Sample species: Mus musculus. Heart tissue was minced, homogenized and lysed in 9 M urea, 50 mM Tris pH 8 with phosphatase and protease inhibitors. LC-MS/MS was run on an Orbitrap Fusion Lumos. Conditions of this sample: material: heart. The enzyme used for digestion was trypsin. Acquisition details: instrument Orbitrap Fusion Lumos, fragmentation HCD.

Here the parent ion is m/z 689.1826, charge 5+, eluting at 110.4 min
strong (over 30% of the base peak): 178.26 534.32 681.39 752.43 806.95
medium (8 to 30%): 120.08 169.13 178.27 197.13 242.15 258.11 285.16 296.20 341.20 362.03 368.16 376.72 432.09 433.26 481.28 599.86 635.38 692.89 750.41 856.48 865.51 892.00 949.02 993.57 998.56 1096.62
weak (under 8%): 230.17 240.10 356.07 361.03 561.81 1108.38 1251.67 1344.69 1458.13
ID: (+304.21)-ASAFALQEQPVVNAVIDDATK(+304.21)EVVYR (0.99)
Modified residues: a TMTpro tag on the N-terminus and a TMTpro tag on K21 | Chemical formula: C142[13C]14H251N35[15N]4O47 | Share of listed intensity explained: 72% | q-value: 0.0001 | Protein's organism: Mus musculus | Neutral mass: 3440.877 Da | Order not fixed by the main ion series: A1-A3, E8-Q9, P10-V11, T20-R26
Fragment matches:
* 752.43 = b5
* 681.39 = b4
* 806.95 = y11^2
* 534.32 = b3
* 692.89 = y9^2
* 750.41 = y10^2
* 865.51 = b6
* 120.08 = immonium F
* 635.38 = y8^2
* 169.13 = int(PV-CO)
* 258.11 = int(QE)
* 197.13 = int(PV)
* 856.48 = y12^2
* 998.56 = y15^2
* 599.86 = y7^2
* 949.02 = y14^2
* 993.57 = b7
* 285.16 = int(VNA)
* 481.28 = int(PVVNA)
* 242.15 = int(LQ)
* 892.00 = y13^2
* 296.20 = int(PVV)
* 1096.62 = y17^2
* 240.10 = int(QE-H2O)